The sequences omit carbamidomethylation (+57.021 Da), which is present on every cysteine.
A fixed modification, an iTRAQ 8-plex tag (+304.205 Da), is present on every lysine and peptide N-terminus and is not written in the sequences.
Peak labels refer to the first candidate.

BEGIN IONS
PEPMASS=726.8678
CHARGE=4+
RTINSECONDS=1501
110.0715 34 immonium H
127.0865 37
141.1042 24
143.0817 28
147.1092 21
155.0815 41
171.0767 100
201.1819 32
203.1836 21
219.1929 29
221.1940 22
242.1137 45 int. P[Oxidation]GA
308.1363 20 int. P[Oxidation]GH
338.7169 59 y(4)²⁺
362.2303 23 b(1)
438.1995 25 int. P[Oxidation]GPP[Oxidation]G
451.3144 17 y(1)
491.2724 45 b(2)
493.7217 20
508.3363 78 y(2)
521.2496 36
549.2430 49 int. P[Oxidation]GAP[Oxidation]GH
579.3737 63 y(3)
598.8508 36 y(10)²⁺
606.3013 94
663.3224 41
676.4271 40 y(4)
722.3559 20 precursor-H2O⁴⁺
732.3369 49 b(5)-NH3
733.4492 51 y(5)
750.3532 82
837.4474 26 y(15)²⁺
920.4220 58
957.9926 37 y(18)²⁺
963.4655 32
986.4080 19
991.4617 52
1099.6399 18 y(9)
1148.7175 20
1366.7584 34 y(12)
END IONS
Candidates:
1) GENGSP[Oxidation]GAP[Oxidation]GAP[Oxidation]GHP[Oxidation]GPP[Oxidation]GPVGPAGK, 0.35

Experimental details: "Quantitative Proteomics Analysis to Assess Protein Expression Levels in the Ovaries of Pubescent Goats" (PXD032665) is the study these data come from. Sample organism: Capra hircus. Experimental condition: strain: Anhui white goat; material: ovary; itraq mix: prepubertal and pubertal ovaries. For digestion, trypsin was used. The instrument was Q Exactive HF.